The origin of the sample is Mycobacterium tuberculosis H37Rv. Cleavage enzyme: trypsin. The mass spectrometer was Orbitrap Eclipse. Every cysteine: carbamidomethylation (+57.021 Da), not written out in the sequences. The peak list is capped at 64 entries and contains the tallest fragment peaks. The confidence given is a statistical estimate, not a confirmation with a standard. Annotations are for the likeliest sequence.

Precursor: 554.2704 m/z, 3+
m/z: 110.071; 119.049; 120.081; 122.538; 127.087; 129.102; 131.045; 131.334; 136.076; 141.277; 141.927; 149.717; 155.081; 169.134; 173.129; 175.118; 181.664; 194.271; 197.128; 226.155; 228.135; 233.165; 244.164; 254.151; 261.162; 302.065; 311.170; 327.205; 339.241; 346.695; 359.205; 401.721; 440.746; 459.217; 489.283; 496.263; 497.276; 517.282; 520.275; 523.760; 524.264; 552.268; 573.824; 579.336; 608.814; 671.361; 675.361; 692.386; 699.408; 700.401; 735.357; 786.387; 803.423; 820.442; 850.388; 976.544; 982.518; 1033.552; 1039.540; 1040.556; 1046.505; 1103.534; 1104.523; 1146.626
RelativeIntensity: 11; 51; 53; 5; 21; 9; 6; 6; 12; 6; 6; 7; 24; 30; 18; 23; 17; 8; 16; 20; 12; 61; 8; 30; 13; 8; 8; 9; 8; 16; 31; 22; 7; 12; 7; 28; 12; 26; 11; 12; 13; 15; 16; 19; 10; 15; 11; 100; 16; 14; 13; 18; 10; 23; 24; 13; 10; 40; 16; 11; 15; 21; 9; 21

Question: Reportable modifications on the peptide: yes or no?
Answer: Modified: yes (oxidation on M12).

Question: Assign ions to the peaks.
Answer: 175.118 -> y1; 459.217 -> y3; 735.357 -> y5; 850.388 -> y6; 1046.505 -> y8; 523.760 -> y8++; 1103.534 -> y9; 552.268 -> y9++; 608.814 -> y10++; 671.361 -> y5-CH4SO; 786.387 -> y6-CH4SO; 982.518 -> y8-CH4SO; 1039.540 -> y9-CH4SO; 173.129 -> a2; 110.071 -> imm H; 136.076 -> imm Y; 524.264 -> y8++ M+1

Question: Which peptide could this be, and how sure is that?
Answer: {"LSDELGPVDYLM[Oxidation]HR": 0.99}

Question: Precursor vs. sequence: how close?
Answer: -2.0 ppm, based on a calculated m/z of 554.2715.

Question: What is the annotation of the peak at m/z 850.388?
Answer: The peak at m/z 850.388 is y6: the last 6 residues (DYLMHR), charge 1+.

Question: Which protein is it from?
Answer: Putative diacyglycerol O-acyltransferase Rv2484c (Rv2484c, P9WKB3), residues 10 to 23.